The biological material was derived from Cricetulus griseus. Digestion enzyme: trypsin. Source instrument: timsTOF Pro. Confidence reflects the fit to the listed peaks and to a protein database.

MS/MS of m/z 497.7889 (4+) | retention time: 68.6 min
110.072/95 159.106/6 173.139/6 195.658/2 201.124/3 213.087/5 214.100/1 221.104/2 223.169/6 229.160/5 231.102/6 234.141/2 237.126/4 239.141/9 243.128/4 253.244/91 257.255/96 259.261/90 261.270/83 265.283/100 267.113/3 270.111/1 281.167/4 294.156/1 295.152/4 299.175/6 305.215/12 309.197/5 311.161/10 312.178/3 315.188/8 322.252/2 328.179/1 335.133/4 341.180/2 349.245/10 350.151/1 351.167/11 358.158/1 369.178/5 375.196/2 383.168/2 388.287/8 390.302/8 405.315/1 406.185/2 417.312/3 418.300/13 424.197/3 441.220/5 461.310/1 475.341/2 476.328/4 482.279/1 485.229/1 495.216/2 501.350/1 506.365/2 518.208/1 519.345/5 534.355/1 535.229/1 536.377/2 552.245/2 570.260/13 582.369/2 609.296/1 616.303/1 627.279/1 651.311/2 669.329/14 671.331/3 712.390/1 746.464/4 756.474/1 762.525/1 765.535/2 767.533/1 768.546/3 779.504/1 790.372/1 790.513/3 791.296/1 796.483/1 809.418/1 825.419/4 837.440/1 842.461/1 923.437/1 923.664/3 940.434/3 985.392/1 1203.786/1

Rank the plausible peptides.
1. (tmtpro)-ITK(tmtpro)PDGVVEEHR - near certain, 99%

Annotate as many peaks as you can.
312.178 y(2); 441.220 y(3); 570.260 y(4); 669.329 y(5); 825.419 y(7); 940.434 y(8); 418.300 b(1); 519.345 b(2); 476.328 b(3)++; 582.369 b(5)++; 295.152 y(2)-NH3; 424.197 y(3)-NH3; 552.245 y(4)-H2O; 651.311 y(5)-H2O; 390.302 a(1); 923.664 a(3); 358.158 VEE internal; 369.178 PDGV internal; 495.216 VEEH internal; 110.072 immonium H; 305.215 tag ion

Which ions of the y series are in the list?
y2, y3, y4, y5, y7 and y8.

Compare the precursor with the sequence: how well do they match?
Taking 497.7910 as the calculated m/z, the error equals -4.2 ppm.